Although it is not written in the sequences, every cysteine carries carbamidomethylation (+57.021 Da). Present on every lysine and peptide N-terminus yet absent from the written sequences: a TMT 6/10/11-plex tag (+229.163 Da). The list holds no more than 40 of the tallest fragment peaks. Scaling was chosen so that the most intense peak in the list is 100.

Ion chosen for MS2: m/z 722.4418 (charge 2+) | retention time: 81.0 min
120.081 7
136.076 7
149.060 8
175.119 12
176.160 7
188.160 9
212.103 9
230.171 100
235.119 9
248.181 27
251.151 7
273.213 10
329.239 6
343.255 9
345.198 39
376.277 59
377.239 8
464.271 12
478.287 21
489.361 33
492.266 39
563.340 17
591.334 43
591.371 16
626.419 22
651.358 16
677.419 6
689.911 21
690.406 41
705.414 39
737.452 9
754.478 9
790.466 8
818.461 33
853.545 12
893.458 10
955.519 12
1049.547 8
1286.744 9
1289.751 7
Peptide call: DFVVQHLK - 0.99
Chemical formula: C62[13C]8H112N14[15N]2O16 | Theoretical neutral mass: 1442.8651 Da | Precursor error: +2.7 ppm | Bonds covered: 7 of 7 | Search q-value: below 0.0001 | Measured neutral mass: 1442.869 Da
Fragment assignments: 230.171 is cleaved tag | 376.277 is y1 | 591.334 is b3 | 690.406 is b4 | 345.198 is b1 | 492.266 is b2 | 818.461 is b5 | 489.361 is y2 | 626.419 is y3 | 563.340 is a3 | 464.271 is a2 | 853.545 is y5 | 955.519 is b6 | 737.452 is y4-NH3 | 754.478 is y4 | 790.466 is a5 | 120.081 is imm(F) | 251.151 is int. HL
Another precursor seems to contribute: FTLNPNTTGVQNPHIER, charge 3, m/z 723.06; its peaks: 175.119 is y1 | 478.287 is b2 | 591.371 is b3 | 651.358 is y5 | 705.414 is b4 | 893.458 is y7 | 1049.547 is y9

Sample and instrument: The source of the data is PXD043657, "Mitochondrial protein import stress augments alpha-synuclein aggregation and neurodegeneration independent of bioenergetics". The sample derives from Mus musculus. The sample: material: spinal cord, Triton X-100 insoluble fraction; extract: 0.5% Triton X-100 insoluble fraction. Enzymatic digestion was performed using trypsin. The peptides were measured on Orbitrap Fusion Lumos.